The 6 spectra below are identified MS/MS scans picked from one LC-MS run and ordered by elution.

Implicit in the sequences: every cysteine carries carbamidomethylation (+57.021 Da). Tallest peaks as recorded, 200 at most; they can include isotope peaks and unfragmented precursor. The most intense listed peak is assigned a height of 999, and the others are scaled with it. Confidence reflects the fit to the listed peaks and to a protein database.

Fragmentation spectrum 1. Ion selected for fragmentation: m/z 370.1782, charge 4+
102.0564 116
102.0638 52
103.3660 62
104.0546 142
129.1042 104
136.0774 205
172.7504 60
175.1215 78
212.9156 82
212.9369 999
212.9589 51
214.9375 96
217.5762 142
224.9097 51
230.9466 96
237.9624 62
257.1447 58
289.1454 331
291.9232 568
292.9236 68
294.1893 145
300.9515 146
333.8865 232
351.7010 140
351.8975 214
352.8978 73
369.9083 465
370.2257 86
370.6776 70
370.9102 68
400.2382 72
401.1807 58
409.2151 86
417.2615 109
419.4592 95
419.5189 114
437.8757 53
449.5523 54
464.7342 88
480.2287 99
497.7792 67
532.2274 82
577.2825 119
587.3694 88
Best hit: MREDEDN(+0.98)GLNKR [99%]
Peak assignments: 175.1215 y(1); 417.2615 y(3); 587.3694 y(5); 294.1893 y(5) 2+; 351.7010 y(6) 2+; 409.2151 y(7) 2+; 449.5523 y(11) 3+; 532.2274 b(4); 400.2382 y(3)-NH3; 464.7342 y(8)-H2O 2+; 401.1807 internal-RED; 102.0564 imm(E); 104.0546 imm(M)

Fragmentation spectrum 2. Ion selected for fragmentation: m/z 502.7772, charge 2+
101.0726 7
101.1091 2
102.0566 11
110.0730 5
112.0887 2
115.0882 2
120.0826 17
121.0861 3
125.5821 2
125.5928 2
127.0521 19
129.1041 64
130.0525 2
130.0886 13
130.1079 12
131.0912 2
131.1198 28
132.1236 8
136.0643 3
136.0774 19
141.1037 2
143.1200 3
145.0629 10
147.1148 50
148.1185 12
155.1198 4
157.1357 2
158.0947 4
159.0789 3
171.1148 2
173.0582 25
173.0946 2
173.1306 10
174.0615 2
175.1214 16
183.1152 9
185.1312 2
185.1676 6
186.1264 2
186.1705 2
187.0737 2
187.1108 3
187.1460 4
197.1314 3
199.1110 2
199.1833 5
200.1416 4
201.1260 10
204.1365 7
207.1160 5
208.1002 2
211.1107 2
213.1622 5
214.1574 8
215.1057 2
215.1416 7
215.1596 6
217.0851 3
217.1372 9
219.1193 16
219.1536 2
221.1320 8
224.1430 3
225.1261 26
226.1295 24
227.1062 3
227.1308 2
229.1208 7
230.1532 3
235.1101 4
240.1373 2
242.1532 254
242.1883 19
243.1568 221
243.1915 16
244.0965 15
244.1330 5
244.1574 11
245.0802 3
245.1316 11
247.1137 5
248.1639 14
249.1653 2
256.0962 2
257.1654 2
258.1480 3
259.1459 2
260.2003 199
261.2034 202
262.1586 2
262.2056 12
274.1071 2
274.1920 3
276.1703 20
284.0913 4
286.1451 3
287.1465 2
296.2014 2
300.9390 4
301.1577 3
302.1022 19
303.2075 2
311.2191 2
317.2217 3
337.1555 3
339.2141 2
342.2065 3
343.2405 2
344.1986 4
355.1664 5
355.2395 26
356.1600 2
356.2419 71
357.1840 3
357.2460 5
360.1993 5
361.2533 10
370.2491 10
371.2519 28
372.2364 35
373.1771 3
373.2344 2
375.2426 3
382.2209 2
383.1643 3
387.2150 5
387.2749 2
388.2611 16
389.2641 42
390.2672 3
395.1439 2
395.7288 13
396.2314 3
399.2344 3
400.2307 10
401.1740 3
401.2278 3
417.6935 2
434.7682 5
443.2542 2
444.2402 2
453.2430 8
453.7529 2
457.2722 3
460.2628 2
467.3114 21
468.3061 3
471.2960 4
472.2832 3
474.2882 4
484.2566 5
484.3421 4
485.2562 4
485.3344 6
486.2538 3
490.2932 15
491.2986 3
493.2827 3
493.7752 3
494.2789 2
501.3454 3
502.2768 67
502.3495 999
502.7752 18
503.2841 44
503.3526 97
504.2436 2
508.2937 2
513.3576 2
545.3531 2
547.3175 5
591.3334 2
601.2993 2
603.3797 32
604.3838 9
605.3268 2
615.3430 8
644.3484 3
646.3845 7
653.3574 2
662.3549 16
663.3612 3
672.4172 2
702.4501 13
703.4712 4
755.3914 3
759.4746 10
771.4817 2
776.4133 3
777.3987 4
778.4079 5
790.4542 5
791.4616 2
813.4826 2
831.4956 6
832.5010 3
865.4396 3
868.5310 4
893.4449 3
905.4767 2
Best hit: GDEVIELTK selected as M+1 [90%]
Protein match: DNA-binding response regulator (CKN69_12555, A0A2R8A261)
Residues: 150-158
Peak assignments: 147.1148 y(1); 248.1639 y(2); 361.2533 y(3); 490.2932 y(4); 603.3797 y(5); 702.4501 y(6); 831.4956 y(7); 173.0582 b(2); 302.1022 b(3); 401.1740 b(4); 129.1041 y(1)-H2O; 130.0886 y(1)-NH3; 230.1532 y(2)-H2O; 343.2405 y(3)-H2O; 472.2832 y(4)-H2O; 813.4826 y(7)-H2O; 284.0913 b(3)-H2O; 383.1643 b(4)-H2O; 145.0629 a(2); 274.1071 a(3); 373.1771 a(4); 502.2768 precursor 2+; 101.1091 imm(K); 102.0566 imm(E); 130.1079 y(1)-H2O 13C; 131.0912 y(1)-NH3 13C; 148.1185 y(1) 13C; 174.0615 b(2) 13C; 249.1653 y(2) 13C; 491.2986 y(4) 13C; 502.7752 precursor 2+ 13C; 604.3838 y(5) 13C; 832.5010 y(7) 13C

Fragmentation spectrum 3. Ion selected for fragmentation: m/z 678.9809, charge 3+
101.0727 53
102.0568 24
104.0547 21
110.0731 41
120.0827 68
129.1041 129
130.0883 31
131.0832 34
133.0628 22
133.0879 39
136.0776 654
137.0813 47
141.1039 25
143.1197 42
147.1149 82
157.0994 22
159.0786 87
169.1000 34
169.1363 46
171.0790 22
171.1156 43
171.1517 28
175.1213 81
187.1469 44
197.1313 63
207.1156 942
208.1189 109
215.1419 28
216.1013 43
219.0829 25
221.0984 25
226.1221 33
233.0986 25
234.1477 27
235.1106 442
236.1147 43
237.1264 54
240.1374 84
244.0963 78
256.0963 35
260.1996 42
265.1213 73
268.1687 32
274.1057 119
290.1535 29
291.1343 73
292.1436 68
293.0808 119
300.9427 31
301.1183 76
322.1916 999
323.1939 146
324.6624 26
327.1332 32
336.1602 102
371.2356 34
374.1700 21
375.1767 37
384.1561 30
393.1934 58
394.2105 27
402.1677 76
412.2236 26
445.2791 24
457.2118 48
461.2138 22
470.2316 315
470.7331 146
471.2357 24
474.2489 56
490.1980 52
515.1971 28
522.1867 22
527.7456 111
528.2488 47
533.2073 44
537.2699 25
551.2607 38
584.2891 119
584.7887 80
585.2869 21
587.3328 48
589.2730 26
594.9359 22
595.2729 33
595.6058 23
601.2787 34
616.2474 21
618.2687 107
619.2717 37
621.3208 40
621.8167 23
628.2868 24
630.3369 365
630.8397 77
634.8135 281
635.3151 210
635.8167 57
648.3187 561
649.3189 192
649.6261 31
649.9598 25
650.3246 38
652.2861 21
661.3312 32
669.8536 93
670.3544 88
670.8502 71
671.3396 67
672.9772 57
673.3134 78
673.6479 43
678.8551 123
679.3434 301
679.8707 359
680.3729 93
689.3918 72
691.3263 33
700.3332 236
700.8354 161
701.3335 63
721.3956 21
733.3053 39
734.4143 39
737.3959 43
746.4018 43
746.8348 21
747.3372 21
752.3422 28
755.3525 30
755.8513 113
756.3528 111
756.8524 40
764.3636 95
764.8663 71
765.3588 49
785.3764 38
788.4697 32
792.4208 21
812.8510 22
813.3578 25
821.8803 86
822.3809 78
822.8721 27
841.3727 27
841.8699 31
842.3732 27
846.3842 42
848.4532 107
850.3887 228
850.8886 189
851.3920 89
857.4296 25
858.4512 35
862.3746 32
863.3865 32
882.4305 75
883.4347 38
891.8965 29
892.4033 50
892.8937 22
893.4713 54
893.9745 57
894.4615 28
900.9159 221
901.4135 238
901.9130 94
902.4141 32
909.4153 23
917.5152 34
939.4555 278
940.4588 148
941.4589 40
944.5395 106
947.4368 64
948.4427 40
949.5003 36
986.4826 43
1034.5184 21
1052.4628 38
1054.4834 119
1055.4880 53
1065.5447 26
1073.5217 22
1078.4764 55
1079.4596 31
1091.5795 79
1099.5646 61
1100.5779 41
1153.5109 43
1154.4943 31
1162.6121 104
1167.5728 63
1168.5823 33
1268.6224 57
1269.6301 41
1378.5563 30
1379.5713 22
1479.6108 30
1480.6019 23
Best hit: AYTGDQMTLDGPHPGGDFR [99%]
Termini: one end was not made by the enzyme
Peak assignments: 175.1213 y(1); 322.1916 y(2); 551.2607 y(5); 648.3187 y(6); 324.6624 y(6) 2+; 785.3764 y(7); 393.1934 y(7) 2+; 882.4305 y(8); 939.4555 y(9); 470.2316 y(9) 2+; 1054.4834 y(10); 527.7456 y(10) 2+; 1167.5728 y(11); 584.2891 y(11) 2+; 1268.6224 y(12); 634.8135 y(12) 2+; 700.3332 y(13) 2+; 764.3636 y(14) 2+; 821.8803 y(15) 2+; 850.3887 y(16) 2+; 900.9159 y(17) 2+; 235.1106 b(2); 336.1602 b(3); 691.3263 y(13)-H2O 2+; 755.3525 y(14)-H2O 2+; 755.8513 y(14)-NH3 2+; 813.3578 y(15)-NH3 2+; 841.8699 y(16)-NH3 2+; 892.4033 y(17)-NH3 2+; 490.1980 b(5)-H2O; 207.1156 a(2); 672.9772 precursor-H2O 3+; 131.0832 internal-TG-CO; 159.0786 internal-TG; 187.1469 internal-TL-CO; 197.1313 internal-TL-H2O; 215.1419 internal-TL; 216.1013 internal-DQ-CO; 233.0986 internal-MT; 237.1264 internal-YT-CO; 244.0963 internal-DQ; 256.0963 internal-TGD-H2O; 265.1213 internal-YT; 274.1057 internal-TGD; 292.1436 internal-GPH; 301.1183 internal-GDQ; 327.1332 internal-PGGD; 402.1677 internal-TGDQ; 461.2138 internal-MTLD; 101.0727 imm(Q); 104.0547 imm(M); 110.0731 imm(H); 120.0827 imm(F); 136.0776 imm(Y); 137.0813 imm(Y) 13C; 208.1189 a(2) 13C; 236.1147 b(2) 13C; 323.1939 y(2) 13C; 470.7331 y(9) 2+ 13C; 471.2357 y(9) 2+ 13C2; 528.2488 y(10) 2+ 13C; 584.7887 y(11) 2+ 13C; 585.2869 y(11) 2+ 13C2; 635.3151 y(12) 2+ 13C; 635.8167 y(12) 2+ 13C2; 649.3189 y(6) 13C; 650.3246 y(6) 13C2; 673.3134 precursor-H2O 3+ 13C; 673.6479 precursor-H2O 3+ 13C2; 700.8354 y(13) 2+ 13C; 701.3335 y(13) 2+ 13C2; 756.3528 y(14)-NH3 2+ 13C; 756.8524 y(14)-NH3 2+ 13C2; 764.8663 y(14) 2+ 13C; 822.3809 y(15) 2+ 13C; 842.3732 y(16)-NH3 2+ 13C; 850.8886 y(16) 2+ 13C; 851.3920 y(16) 2+ 13C2; 883.4347 y(8) 13C; 901.4135 y(17) 2+ 13C; 901.9130 y(17) 2+ 13C2; 902.4141 y(17) 2+ 13C3; 940.4588 y(9) 13C; 941.4589 y(9) 13C2; 1055.4880 y(10) 13C; 1168.5823 y(11) 13C; 1269.6301 y(12) 13C

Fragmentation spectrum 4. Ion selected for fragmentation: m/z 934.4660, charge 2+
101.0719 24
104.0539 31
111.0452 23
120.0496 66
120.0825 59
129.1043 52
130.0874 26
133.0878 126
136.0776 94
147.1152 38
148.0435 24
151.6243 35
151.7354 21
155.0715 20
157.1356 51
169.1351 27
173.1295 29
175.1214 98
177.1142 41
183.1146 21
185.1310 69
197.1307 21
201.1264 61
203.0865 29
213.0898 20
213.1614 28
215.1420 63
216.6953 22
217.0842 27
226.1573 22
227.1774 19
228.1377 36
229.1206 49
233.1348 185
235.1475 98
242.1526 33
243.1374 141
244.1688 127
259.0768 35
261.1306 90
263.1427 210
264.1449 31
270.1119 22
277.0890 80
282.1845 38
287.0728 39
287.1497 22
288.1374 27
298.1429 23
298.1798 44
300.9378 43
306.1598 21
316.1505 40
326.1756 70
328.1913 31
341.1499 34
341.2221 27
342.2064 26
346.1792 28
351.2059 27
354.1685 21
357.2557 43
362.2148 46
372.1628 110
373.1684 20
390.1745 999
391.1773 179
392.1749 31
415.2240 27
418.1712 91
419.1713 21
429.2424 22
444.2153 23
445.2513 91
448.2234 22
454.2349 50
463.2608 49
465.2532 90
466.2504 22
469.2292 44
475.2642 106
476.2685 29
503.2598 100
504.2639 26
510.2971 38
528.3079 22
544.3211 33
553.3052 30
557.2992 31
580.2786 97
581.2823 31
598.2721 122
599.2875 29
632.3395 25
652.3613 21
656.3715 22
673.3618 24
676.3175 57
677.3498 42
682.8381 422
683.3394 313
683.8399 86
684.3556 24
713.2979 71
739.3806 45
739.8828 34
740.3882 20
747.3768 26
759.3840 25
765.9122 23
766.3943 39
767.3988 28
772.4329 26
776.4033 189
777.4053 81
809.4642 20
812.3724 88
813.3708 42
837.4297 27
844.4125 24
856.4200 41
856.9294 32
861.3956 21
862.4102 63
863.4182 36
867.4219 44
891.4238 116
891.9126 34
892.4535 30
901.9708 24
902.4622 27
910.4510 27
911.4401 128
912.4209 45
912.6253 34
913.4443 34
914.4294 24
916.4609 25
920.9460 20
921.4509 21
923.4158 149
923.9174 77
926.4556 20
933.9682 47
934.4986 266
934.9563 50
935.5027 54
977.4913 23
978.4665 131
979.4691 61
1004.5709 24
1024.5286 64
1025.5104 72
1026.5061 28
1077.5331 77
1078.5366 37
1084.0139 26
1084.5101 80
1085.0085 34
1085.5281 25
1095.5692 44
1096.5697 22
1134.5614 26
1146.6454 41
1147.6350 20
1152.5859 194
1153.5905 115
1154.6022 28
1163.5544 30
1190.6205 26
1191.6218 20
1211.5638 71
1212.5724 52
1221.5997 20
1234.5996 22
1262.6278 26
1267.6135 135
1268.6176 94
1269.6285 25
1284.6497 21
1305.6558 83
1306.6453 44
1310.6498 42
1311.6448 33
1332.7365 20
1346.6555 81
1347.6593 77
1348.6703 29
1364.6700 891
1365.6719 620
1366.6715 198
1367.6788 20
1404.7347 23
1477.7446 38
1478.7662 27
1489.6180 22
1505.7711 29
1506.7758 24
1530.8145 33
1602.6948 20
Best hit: IEM(+15.99)LPN(+0.98)GAIVVDEYMR selected as M+1 [90%]
Protein match: NADH oxidase (CKN69_08080, A0A7Z8G4T1)
Residues: 255-270
Peak assignments: 175.1214 y(1); 306.1598 y(2); 469.2292 y(3); 598.2721 y(4); 713.2979 y(5); 812.3724 y(6); 911.4401 y(7); 1024.5286 y(8); 1095.5692 y(9); 1152.5859 y(10); 1267.6135 y(11); 1364.6700 y(12); 682.8381 y(12) 2+; 1477.7446 y(13); 739.3806 y(13) 2+; 243.1374 b(2); 390.1745 b(3); 503.2598 b(4); 1346.6555 y(12)-H2O; 326.1756 b(3)-CH4SO; 372.1628 b(3)-H2O; 215.1420 a(2); 475.2642 a(4); 901.9708 precursor-CH4SO 2+; 933.9682 precursor 2+; 157.1356 internal-AI-CO; 185.1310 internal-AI; 213.0898 internal-PN(+0.98); 213.1614 internal-IV; 233.1348 internal-M(+15.99)L-CO; 242.1526 internal-GAI; 259.0768 internal-EM(+15.99)-H2O; 261.1306 internal-M(+15.99)L; 270.1119 internal-PN(+0.98)G; 277.0890 internal-EM(+15.99); 341.1499 internal-PN(+0.98)GA; 341.2221 internal-GAIV; 454.2349 internal-PN(+0.98)GAI; 553.3052 internal-PN(+0.98)GAIV; 104.0539 imm(M); 136.0776 imm(Y); 373.1684 b(3)-H2O 13C; 391.1773 b(3) 13C; 476.2685 a(4) 13C; 504.2639 b(4) 13C; 683.3394 y(12) 2+ 13C; 683.8399 y(12) 2+ 13C2; 739.8828 y(13) 2+ 13C; 740.3882 y(13) 2+ 13C2; 813.3708 y(6) 13C; 1096.5697 y(9) 13C; 1153.5905 y(10) 13C; 1154.6022 y(10) 13C2; 1268.6176 y(11) 13C; 1269.6285 y(11) 13C2; 1347.6593 y(12)-H2O 13C; 1348.6703 y(12)-H2O 13C2; 1365.6719 y(12) 13C; 1366.6715 y(12) 13C2; 1367.6788 y(12) 13C3

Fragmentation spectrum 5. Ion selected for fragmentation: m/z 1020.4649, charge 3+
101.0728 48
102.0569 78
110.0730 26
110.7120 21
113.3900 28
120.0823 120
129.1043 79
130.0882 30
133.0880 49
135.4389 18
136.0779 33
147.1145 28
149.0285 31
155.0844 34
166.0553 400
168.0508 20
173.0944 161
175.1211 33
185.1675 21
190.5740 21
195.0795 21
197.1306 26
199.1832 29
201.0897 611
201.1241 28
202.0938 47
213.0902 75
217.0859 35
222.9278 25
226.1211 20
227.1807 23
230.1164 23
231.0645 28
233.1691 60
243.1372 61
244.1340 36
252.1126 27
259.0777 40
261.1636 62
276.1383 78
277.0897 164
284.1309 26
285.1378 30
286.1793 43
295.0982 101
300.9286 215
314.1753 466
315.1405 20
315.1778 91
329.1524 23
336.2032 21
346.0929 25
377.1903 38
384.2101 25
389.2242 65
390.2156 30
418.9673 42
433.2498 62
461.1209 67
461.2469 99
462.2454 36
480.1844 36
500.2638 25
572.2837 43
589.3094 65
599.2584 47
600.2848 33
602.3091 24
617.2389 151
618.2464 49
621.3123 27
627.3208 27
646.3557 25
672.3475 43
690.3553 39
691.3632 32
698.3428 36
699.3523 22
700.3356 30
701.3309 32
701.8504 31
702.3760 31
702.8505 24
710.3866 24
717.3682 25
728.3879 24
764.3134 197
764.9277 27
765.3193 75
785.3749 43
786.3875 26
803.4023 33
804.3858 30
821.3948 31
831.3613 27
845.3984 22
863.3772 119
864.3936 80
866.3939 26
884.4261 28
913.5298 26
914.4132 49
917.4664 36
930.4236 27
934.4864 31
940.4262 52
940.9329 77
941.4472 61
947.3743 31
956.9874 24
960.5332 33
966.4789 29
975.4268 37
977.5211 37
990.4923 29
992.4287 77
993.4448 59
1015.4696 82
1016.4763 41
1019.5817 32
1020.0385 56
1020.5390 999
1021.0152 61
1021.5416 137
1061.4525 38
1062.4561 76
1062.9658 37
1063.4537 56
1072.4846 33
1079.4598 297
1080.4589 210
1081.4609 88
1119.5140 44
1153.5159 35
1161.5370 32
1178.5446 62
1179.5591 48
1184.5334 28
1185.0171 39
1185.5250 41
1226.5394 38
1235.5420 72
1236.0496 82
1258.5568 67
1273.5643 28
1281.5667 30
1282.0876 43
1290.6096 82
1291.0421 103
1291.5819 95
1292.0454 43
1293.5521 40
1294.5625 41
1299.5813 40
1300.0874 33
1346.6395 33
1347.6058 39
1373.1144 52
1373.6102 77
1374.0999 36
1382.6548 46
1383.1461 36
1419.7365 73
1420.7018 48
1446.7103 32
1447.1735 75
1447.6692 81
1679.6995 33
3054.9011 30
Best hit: AELFQTMLDKLEDDDDVSEVFHNAEM(+15.99) selected as M+2 [99%]
Peak assignments: 166.0553 y(1); 295.0982 y(2); 480.1844 y(4); 617.2389 y(5); 764.3134 y(6); 863.3772 y(7); 992.4287 y(8); 1079.4598 y(9); 1178.5446 y(10); 1293.5521 y(11); 1062.4561 y(18) 2+; 1184.5334 y(20) 2+; 201.0897 b(2); 314.1753 b(3); 461.2469 b(4); 589.3094 b(5); 690.3553 b(6); 821.3948 b(7); 934.4864 b(8); 1419.7365 b(12); 940.4262 b(16) 2+; 1346.6395 b(23) 2+; 277.0897 y(2)-H2O; 1061.4525 y(9)-H2O; 1226.5394 y(21)-NH3 2+; 572.2837 b(5)-NH3; 672.3475 b(6)-H2O; 917.4664 b(8)-NH3; 701.8504 b(12)-NH3 2+; 173.0944 a(2); 286.1793 a(3); 433.2498 a(4); 217.0859 internal-SE; 230.1164 internal-QT; 231.0645 internal-DD; 233.1691 internal-LF-CO; 243.1372 internal-EL; 244.1340 internal-DK; 252.1126 internal-HN; 261.1636 internal-LF; 276.1383 internal-FQ; 285.1378 internal-FH; 346.0929 internal-DDD; 384.2101 internal-VFH; 389.2242 internal-LFQ; 461.1209 internal-DDDD; 101.0728 imm(Q); 102.0569 imm(E); 110.0730 imm(H); 120.0823 imm(F); 202.0938 b(2) 13C; 315.1778 b(3) 13C; 618.2464 y(5) 13C; 691.3632 b(6) 13C; 765.3193 y(6) 13C; 940.9329 b(16) 2+ 13C; 1062.9658 y(18) 2+ 13C; 1080.4589 y(9) 13C; 1081.4609 y(9) 13C2; 1294.5625 y(11) 13C

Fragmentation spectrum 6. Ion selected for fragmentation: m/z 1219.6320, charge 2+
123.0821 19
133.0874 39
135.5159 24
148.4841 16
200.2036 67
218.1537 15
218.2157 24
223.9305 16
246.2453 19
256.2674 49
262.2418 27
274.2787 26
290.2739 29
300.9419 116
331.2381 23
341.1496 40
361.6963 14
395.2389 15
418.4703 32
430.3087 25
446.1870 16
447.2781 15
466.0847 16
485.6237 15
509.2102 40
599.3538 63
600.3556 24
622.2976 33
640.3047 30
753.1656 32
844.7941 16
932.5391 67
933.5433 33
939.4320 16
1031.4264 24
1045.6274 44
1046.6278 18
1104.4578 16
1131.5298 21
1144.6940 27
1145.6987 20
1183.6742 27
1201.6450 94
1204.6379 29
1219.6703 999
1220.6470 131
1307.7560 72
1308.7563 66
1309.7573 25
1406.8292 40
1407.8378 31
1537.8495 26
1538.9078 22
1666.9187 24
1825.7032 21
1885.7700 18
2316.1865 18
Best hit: GEGPADLMEMVYVLGSQMVVLAK selected as M+1 [99%]
Protein match: Pyrimidine-nucleoside phosphorylase (MX635_00300, A0AAW8R504)
Residues: 262-284
Peak assignments: 218.1537 y(2); 331.2381 y(3); 430.3087 y(4); 932.5391 y(9); 1045.6274 y(10); 1144.6940 y(11); 1307.7560 y(12); 1406.8292 y(13); 1666.9187 y(15); 341.1496 b(4); 640.3047 b(7); 1031.4264 b(10); 509.2102 b(6)-H2O; 622.2976 b(7)-H2O; 933.5433 y(9) 13C; 1046.6278 y(10) 13C; 1145.6987 y(11) 13C; 1308.7563 y(12) 13C; 1309.7573 y(12) 13C2; 1407.8378 y(13) 13C

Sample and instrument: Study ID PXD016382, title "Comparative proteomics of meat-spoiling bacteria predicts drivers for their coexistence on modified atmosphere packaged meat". Sample conditions: material: bacterial cells; medium: meat simulation medium; time: exponential growth phase. Digested with trypsin. Setup: Q Exactive HF-X, HCD.